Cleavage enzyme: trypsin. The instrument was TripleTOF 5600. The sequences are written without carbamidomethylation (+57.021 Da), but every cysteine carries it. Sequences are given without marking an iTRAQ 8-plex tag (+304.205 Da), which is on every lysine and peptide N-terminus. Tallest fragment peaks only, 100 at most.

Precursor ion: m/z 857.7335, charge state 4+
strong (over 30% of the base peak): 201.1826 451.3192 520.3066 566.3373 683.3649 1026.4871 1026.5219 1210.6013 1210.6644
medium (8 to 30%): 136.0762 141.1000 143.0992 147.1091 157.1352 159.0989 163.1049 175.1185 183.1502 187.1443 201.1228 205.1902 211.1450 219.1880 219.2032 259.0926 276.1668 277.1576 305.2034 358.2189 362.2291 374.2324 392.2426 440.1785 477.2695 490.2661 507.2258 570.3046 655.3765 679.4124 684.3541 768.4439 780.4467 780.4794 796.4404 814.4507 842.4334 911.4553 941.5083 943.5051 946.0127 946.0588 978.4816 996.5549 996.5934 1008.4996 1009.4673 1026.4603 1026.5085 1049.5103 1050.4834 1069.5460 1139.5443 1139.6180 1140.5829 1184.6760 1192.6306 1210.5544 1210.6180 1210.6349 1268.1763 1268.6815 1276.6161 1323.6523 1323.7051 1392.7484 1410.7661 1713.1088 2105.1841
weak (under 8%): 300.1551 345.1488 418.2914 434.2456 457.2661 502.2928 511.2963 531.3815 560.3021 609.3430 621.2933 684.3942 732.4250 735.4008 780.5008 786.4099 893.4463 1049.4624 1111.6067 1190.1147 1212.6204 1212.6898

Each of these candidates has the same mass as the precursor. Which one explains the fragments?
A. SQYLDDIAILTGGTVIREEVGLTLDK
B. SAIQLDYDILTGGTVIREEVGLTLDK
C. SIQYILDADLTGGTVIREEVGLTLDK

Choose A, SQYLDDIAILTGGTVIREEVGLTLDK. Count of matched b and y ions: 15 for A, 11 for B and 11 for C.

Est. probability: 0.99
Peak identities: y1 (451.3192); y2 (566.3373); y4 (780.4794); y10++ (732.4250); y15++ (946.0588); y16++ (996.5549); y17 (2105.1841); b1 (392.2426); b2 (520.3066); b3 (683.3649); b4 (796.4404); b6 (1026.5085); b8 (1210.6180); b9 (1323.7051); b21++ (1268.1763); y11-NH3++ (780.4467); b2-H2O (502.2928); b6-H2O (1008.4996); b6-NH3 (1009.4673); b8-H2O (1192.6306); a3 (655.3765); int(DIA) (300.1551); Y immonium (136.0762); b21++ isotope (1268.6815)